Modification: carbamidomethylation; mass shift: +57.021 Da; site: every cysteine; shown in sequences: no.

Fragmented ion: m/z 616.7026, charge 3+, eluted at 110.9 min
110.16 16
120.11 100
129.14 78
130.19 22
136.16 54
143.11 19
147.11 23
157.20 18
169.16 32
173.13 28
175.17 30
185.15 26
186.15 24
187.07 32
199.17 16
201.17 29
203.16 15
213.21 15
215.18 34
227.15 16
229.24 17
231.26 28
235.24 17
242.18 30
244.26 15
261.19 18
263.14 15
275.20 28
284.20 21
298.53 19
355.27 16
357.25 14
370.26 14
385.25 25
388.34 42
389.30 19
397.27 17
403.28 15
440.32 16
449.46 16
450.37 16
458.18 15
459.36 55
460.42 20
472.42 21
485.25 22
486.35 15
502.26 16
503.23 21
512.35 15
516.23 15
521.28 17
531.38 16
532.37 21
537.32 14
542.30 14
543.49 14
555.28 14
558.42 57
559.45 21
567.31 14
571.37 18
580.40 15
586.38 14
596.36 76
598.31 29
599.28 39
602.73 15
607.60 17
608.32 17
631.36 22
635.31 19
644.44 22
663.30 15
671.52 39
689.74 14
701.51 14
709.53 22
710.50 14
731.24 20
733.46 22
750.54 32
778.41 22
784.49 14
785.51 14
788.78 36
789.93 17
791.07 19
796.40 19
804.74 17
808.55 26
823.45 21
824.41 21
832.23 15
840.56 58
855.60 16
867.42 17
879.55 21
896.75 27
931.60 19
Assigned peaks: y1 at 175.17, y3 at 385.25, y5 at 596.36, y6 at 709.53, y7 at 808.55, y8 at 879.55, y10++ at 532.37, b2 at 201.17, b8 at 785.51, a2 at 173.13
Plausible peptides:
- LSLSEAALLAAVLPNPIR - 90%
Chemical formula: C84H146N22O24; Mass error: -1.1 ppm; Intensity explained: 12%; Cleavages seen: 8 of 17; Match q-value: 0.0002

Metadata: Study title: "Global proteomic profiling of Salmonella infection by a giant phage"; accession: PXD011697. The material is from Salmonella phage SPN3US. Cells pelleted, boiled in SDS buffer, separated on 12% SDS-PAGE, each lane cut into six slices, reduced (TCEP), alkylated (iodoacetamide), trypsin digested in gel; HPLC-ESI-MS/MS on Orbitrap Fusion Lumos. The sample: material: cells; medium: M9CA medium with glucose. Peptides were generated by digestion with trypsin. Data acquired on Orbitrap Fusion Lumos. Fragment tolerance: 0.5 m/z.